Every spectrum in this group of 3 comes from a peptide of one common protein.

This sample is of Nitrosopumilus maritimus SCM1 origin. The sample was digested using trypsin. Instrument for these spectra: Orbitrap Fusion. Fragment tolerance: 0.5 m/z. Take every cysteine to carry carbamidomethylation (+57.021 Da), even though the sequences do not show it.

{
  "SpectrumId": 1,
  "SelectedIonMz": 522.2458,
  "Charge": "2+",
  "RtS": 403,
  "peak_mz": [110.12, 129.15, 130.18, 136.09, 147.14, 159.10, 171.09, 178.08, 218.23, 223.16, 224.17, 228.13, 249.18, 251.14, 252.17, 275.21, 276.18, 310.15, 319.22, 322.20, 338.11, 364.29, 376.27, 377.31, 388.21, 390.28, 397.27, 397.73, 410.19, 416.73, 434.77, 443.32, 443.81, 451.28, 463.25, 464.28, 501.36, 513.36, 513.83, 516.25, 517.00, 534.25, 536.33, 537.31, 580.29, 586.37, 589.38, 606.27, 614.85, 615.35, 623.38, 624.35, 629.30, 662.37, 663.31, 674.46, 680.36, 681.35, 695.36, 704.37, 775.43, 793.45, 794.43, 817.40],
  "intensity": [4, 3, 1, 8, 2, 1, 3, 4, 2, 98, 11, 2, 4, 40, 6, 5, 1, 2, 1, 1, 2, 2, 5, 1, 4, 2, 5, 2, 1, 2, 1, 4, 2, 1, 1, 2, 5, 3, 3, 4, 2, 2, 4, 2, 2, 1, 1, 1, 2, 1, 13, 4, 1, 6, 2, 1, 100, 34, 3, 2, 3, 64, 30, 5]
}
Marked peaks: 147.14 -> y1+ +K; 275.21 -> y3+ +GA; 376.27 -> y4+ +T; 536.33 -> y5+ +C; 623.38 -> y6+ +S; 680.36 -> y7+ +G; 793.45 -> y8+ +I; 397.27 -> y8++; 251.14 -> b2+ +SY; 129.15 -> y1-H2O+; 662.37 -> y7-H2O+; 775.43 -> y8-H2O+; 223.16 -> a2+; 513.36 -> p-H2O++; 136.09 -> Imm-Y; 377.31 -> y4+ 13C; 537.31 -> y5+ 13C; 624.35 -> y6+ 13C; 681.35 -> y7+ 13C; 794.43 -> y8+ 13C
Ranking:
1. SYIGSCTGAK - secure, 99%

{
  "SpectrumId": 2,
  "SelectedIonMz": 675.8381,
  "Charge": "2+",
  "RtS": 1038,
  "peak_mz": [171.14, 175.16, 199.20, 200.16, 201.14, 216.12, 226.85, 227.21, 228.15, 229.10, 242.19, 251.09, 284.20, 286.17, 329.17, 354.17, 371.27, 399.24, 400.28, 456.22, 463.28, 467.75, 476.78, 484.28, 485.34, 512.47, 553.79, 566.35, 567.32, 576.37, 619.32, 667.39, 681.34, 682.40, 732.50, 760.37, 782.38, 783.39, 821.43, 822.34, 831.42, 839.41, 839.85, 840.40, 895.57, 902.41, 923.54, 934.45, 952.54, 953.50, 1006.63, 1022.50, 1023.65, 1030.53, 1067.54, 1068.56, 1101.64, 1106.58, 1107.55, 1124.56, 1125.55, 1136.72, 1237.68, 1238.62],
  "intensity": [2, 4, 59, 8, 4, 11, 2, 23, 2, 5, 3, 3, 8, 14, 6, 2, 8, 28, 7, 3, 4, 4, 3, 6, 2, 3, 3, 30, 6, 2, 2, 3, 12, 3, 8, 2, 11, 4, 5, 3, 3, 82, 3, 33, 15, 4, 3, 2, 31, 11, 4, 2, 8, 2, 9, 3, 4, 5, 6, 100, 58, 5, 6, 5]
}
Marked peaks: 175.16 -> y1+ +R; 566.35 -> y5+; 681.34 -> y6+ +D; 782.38 -> y7+ +T; 839.41 -> y8+ +G; 952.54 -> y9+ +I; 476.78 -> y9++; 1067.54 -> y10+ +D; 1124.56 -> y11+ +G; 1237.68 -> y12+ +I; 619.32 -> y12++; 227.21 -> b2+ +II; 284.20 -> b3+ +G; 399.24 -> b4+ +D; 512.47 -> b5+ +I; 821.43 -> y8-H2O+; 934.45 -> y9-H2O+; 1106.58 -> y11-H2O+; 1107.55 -> y11-NH3+; 199.20 -> a2+; 371.27 -> a4+; 484.28 -> a5+; 400.28 -> b4+ 13C; 567.32 -> y5+ 13C; 682.40 -> y6+ 13C; 783.39 -> y7+ 13C; 953.50 -> y9+ 13C; 1068.56 -> y10+ 13C; 1125.55 -> y11+ 13C; 1238.62 -> y12+ 13C
Ranking:
1. IIGDIGTDGGNYR - secure, 99%

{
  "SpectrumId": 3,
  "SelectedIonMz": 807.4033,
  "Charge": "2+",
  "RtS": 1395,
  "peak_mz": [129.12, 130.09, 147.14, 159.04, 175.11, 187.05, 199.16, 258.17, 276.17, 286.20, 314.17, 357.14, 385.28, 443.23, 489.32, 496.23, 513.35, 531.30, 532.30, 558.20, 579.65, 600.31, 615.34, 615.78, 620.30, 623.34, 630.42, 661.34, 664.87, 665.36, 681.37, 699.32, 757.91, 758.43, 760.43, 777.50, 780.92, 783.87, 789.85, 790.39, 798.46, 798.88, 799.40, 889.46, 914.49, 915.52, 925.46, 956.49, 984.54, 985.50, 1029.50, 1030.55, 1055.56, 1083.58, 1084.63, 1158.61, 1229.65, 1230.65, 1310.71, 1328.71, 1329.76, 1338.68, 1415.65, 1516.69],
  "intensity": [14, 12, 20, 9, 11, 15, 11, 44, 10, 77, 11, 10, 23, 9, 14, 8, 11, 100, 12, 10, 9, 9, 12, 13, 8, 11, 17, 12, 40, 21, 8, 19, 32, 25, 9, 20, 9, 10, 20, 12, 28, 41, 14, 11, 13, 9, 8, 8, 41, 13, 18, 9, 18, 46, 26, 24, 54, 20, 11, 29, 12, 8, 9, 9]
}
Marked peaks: 147.14 -> y1+ +K; 276.17 -> y2+ +E; 531.30 -> y5+ +PSA; 630.42 -> y6+ +V; 777.50 -> y7+ +F; 914.49 -> y8+ +H; 1029.50 -> y9+ +D; 1158.61 -> y10+ +E; 1229.65 -> y11+ +A; 615.34 -> y11++; 1328.71 -> y12+ +V; 664.87 -> y12++; 757.91 -> y13++ +W; 286.20 -> b2+ +VW; 385.28 -> b3+ +V; 984.54 -> b8+; 1083.58 -> b9+ +V; 1338.68 -> b12+ +PSA; 129.12 -> y1-H2O+; 513.35 -> y5-H2O+; 760.43 -> y7-NH3+; 258.17 -> a2+; 357.14 -> a3+; 956.49 -> a8+; 1055.56 -> a9+; 1310.71 -> y12-H2O+ or a12+; 798.88 -> p-H2O++; 159.04 -> Imm-W; 532.30 -> y5+ 13C; 915.52 -> y8+ 13C; 985.50 -> b8+ 13C; 1030.55 -> y9+ 13C; 1084.63 -> b9+ 13C; 1230.65 -> y11+ 13C; 1329.76 -> y12+ 13C
Ranking:
1. VWVAEDHFVPSAEK - secure, 99%

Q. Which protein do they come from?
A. 3-isopropylmalate dehydratase large subunit (leuC, A9A5B7).

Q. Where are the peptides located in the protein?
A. VWVAEDHFVPSAEK (63-76), IIGDIGTDGGNYR (187-199), SYIGSCTGAK (300-309).

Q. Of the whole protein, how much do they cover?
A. They account for 37 of the protein's 422 residues (9%).